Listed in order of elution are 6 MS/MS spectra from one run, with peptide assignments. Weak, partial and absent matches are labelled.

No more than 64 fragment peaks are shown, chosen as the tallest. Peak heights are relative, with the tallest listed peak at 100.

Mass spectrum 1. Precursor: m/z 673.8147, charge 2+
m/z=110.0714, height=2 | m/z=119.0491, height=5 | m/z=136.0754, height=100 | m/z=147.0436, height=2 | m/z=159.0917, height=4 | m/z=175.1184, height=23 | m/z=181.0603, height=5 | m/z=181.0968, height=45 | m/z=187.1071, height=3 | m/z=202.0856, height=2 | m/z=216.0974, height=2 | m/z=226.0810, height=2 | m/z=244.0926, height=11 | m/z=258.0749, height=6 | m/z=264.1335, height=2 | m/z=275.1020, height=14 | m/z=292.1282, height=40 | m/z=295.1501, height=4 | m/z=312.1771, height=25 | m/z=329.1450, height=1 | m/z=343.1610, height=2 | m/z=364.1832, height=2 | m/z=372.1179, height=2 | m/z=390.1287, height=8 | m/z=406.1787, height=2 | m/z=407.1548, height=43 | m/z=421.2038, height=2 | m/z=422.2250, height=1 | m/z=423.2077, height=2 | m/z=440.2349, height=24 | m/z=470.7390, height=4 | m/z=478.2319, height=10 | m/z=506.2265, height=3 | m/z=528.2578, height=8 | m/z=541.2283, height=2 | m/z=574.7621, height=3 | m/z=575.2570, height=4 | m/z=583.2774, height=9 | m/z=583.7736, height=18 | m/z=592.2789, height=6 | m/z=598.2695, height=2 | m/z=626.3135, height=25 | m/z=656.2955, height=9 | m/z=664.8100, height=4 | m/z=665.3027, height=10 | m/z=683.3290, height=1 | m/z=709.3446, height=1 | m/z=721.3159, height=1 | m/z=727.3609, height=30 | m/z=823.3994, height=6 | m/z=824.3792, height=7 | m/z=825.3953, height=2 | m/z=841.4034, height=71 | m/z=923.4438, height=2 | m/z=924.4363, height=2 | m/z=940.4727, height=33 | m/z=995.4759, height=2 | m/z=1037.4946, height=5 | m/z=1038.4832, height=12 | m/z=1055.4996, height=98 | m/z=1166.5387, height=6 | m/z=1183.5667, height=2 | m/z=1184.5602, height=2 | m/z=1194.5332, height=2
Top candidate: YQN[+0.9840]VNTWQHR [0.99]
Chemical formula: C59H83N19O18
Ions assigned: y1 at 175.1184 | y2 at 312.1771 | y3 at 440.2349 | y4 at 626.3135 | y5 at 727.3609 | y5++ at 364.1832 | y6 at 841.4034 | y6++ at 421.2038 | y7 at 940.4727 | y7++ at 470.7390 | y8 at 1055.4996 | y8++ at 528.2578 | y9 at 1183.5667 | y9++ at 592.2789 | b2 at 292.1282 | b3 at 407.1548 | b4 at 506.2265 | b6 at 721.3159 | y2-NH3 at 295.1501 | y3-H2O at 422.2250 | y3-NH3 at 423.2077 | y5-H2O at 709.3446 | y6-H2O at 823.3994 | y6-NH3 at 824.3792 | y7-NH3 at 923.4438 | y8-H2O at 1037.4946 | y9-NH3 at 1166.5387 | y9-H2O++ at 583.2774 | y9-NH3++ at 583.7736 | b2-NH3 at 275.1020 | b3-NH3 at 390.1287 | a2 at 264.1335 | parent-H2O++ at 664.8100 | parent-NH3++ at 665.3027 | internal NT at 216.0974 | internal QN[+0.9840] at 244.0926 | internal N[+0.9840]VN at 329.1450 | internal QN[+0.9840]V at 343.1610 | immonium H at 110.0714 | immonium Y at 136.0754 | immonium W at 159.0917 | y9 isotope at 1184.5602

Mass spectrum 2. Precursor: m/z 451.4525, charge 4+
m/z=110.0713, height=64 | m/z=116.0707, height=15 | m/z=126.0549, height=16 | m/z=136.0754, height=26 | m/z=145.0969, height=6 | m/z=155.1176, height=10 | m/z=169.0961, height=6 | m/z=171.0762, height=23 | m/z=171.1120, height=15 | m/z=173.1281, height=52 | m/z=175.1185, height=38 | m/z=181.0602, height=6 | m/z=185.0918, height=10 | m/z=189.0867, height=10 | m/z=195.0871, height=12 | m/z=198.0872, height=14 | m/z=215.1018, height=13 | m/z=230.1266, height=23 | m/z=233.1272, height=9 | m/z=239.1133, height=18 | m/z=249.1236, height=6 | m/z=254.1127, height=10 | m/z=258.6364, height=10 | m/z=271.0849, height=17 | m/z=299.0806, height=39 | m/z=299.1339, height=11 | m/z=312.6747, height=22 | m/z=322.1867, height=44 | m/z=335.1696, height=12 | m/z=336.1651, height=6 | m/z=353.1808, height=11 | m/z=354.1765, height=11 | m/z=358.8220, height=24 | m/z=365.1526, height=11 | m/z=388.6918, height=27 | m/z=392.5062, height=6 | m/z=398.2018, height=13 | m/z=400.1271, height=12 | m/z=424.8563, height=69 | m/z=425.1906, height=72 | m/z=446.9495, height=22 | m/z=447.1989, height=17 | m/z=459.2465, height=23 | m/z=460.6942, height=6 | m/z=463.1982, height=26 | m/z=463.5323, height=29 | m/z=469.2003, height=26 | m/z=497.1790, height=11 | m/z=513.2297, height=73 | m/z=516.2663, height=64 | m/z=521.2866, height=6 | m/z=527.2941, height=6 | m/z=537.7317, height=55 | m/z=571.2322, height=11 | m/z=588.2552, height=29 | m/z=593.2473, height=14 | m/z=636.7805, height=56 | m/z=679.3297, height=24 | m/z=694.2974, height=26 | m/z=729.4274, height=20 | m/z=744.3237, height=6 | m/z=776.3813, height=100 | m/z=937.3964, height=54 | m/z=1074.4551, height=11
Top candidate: QSTVDPTHC[+57.0215]PYGHFR as its M+1 isotope [0.80]; or Q[+0.9840]STVDPTHC[+57.0215]PYGHFR [0.10]
A deamidated peptide is hard to tell from a heavier isotope of the unmodified one.
Ions assigned (top candidate): y1 at 175.1185 | y2 at 322.1867 | y3 at 459.2465 | y3++ at 230.1266 | y4 at 516.2663 | y4++ at 258.6364 | y5 at 679.3297 | y6 at 776.3813 | y6++ at 388.6918 | b2-H2O at 198.0872 | b3-H2O at 299.1339 | b4-H2O at 398.2018 | b5-H2O at 513.2297 | b8-NH3++ at 425.1906 | parent-NH3++++ at 446.9495 | internal ST-H2O at 171.0762 | internal ST at 189.0867 | internal GH at 195.0871 | internal VD at 215.1018 | internal TH at 239.1133 | internal PTH at 336.1651 | internal PTHC[+57.0215]P at 593.2473 | immonium H at 110.0713 | immonium Y at 136.0754 | parent-NH3++++ isotope at 447.1989

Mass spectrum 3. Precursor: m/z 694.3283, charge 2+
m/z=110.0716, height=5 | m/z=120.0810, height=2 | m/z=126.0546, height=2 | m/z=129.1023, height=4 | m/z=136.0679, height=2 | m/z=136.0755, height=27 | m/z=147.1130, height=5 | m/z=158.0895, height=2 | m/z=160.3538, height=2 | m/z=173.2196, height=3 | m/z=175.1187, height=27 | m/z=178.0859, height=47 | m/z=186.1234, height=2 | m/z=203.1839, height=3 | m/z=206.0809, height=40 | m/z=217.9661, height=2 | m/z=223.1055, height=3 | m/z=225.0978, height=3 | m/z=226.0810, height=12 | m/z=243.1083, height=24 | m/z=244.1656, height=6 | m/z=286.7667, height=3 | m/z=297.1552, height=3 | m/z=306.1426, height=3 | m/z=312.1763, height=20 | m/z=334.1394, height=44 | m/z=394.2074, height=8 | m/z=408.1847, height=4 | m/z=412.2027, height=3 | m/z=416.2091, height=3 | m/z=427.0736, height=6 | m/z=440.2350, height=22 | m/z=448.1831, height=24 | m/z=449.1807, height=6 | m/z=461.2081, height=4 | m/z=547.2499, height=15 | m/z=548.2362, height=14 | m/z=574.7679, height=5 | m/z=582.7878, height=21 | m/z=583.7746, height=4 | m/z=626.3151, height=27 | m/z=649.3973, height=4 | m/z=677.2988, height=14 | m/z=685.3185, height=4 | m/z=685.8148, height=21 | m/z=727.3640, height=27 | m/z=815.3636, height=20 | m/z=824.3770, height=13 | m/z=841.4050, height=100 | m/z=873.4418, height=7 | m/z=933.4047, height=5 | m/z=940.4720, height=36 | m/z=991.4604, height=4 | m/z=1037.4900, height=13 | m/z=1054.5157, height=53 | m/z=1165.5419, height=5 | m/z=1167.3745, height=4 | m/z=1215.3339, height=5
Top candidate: [+42.0106]-YQNVNTWQHR [0.99]
Chemical formula: C61H86N20O18
Ions assigned: y1 at 175.1187 | y2 at 312.1763 | y3 at 440.2350 | y4 at 626.3151 | y5 at 727.3640 | y6 at 841.4050 | y7 at 940.4720 | y8 at 1054.5157 | b1 at 206.0809 | b2 at 334.1394 | b3 at 448.1831 | b4 at 547.2499 | y1-NH3 at 158.0895 | y6-NH3 at 824.3770 | y6-H2O++ at 412.2027 | y8-NH3 at 1037.4900 | y9-NH3 at 1165.5419 | y9-H2O++ at 582.7878 | a1 at 178.0859 | a2 at 306.1426 | parent-H2O++ at 685.3185 | parent-NH3++ at 685.8148 | internal QN at 243.1083 | immonium H at 110.0716 | immonium Y at 136.0755

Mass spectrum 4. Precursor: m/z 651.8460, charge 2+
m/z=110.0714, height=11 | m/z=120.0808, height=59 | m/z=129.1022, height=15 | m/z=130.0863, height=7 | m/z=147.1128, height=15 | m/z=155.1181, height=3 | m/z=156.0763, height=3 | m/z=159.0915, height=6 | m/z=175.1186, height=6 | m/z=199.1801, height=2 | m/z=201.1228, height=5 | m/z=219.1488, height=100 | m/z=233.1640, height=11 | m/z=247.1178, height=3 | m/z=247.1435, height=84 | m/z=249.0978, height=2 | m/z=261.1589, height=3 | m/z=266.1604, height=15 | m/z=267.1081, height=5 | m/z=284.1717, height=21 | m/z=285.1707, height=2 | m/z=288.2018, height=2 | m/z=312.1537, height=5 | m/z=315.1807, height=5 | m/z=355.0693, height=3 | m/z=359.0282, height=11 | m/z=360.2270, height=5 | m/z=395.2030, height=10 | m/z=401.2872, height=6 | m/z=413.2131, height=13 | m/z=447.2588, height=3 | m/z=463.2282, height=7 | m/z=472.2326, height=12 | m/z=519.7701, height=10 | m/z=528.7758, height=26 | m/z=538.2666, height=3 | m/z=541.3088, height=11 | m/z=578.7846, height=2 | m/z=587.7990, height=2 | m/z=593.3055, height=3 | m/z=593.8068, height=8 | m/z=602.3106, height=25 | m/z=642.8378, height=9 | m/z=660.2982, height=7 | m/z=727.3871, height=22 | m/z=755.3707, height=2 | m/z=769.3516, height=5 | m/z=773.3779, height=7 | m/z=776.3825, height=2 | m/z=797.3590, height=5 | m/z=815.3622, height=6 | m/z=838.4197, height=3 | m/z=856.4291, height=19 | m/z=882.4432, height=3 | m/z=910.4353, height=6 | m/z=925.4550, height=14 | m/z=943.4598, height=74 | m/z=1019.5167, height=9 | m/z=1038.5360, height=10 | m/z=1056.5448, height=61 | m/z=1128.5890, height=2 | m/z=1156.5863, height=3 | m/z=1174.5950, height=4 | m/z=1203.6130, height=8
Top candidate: VFLSEWKEHK [0.99]
Chemical formula: C62H91N15O16
Ions assigned: y1 at 147.1128 | y2 at 284.1717 | y3 at 413.2131 | y4 at 541.3088 | y5 at 727.3871 | y6 at 856.4291 | y7 at 943.4598 | y7++ at 472.2326 | y8 at 1056.5448 | y8++ at 528.7758 | y9 at 1203.6130 | y9++ at 602.3106 | b2 at 247.1435 | b3 at 360.2270 | b4 at 447.2588 | b8 at 1019.5167 | b9 at 1156.5863 | y1-H2O at 129.1022 | y1-NH3 at 130.0863 | y2-H2O at 266.1604 | y3-H2O at 395.2030 | y6-H2O at 838.4197 | y7-H2O at 925.4550 | y7-H2O++ at 463.2282 | y8-H2O at 1038.5360 | y8-H2O++ at 519.7701 | y9-H2O++ at 593.3055 | a2 at 219.1488 | parent-H2O++ at 642.8378 | internal LS at 201.1228 | internal FL-CO at 233.1640 | internal EH-H2O at 249.0978 | internal FL at 261.1589 | internal EH at 267.1081 | internal WK at 315.1807 | immonium H at 110.0714 | immonium F at 120.0808 | immonium W at 159.0915

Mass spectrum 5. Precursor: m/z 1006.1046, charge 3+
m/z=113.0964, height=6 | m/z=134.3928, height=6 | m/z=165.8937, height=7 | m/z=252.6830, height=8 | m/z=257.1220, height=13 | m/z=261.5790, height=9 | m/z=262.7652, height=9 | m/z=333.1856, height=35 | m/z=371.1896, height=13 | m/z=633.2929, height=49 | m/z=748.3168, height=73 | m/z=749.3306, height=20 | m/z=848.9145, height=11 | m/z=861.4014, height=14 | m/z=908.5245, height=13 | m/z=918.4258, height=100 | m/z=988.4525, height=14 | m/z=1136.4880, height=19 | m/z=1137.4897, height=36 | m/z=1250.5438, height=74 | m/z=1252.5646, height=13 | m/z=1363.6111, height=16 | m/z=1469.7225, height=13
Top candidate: LEQQMNSASGSSSNGSSINMSGIDNGEGTR as its M+1 isotope [0.60]; or LEQQMNSASGSSSN[+0.9840]GSSINMSGIDNGEGTR [0.20]
A deamidated peptide is hard to tell from a heavier isotope of the unmodified one.
Ions assigned (top candidate): y3 at 333.1856 | y6 at 633.2929 | y7 at 748.3168 | y8 at 861.4014 | y9 at 918.4258 | y11 at 1136.4880 | y12 at 1250.5438 | y13 at 1363.6111 | b3 at 371.1896 | internal QQ at 257.1220 | y11 isotope at 1137.4897

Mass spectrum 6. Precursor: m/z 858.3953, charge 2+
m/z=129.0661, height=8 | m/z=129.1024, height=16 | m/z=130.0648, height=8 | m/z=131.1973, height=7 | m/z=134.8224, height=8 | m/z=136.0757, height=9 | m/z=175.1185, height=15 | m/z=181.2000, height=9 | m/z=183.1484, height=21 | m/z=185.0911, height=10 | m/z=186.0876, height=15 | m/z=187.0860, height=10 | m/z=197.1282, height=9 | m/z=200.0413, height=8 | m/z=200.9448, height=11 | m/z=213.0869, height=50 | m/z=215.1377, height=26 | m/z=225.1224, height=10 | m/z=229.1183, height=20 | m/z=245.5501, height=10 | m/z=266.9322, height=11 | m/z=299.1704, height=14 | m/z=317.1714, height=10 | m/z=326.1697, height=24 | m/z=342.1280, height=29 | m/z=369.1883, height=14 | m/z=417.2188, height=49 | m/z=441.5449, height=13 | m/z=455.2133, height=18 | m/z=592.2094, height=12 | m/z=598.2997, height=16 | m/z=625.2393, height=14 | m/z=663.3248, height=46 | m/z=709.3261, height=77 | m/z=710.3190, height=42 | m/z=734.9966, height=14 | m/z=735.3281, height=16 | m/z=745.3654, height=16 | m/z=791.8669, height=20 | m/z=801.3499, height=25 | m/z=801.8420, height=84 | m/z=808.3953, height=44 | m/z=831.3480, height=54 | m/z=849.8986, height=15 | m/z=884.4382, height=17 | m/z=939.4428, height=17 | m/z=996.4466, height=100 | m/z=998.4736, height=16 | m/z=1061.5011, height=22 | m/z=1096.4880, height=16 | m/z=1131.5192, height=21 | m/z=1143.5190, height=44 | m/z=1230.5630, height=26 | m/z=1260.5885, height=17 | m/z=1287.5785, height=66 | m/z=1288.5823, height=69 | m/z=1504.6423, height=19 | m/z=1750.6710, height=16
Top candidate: ELGQGSFGMVYEGNAR as its M+1 isotope [0.90]
Chemical formula: C73H111N21O25S
Ions assigned: y1 at 175.1185 | y4 at 417.2188 | y6 at 709.3261 | y7 at 808.3953 | y8 at 939.4428 | y9 at 996.4466 | y10 at 1143.5190 | y11 at 1230.5630 | y12 at 1287.5785 | b2-H2O at 225.1224 | a2 at 215.1377 | internal LGQ at 299.1704 | immonium Y at 136.0757 | y12 isotope at 1288.5823

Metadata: Organism of origin: Homo sapiens. Digested with trypsin. Fragmentation = HCD.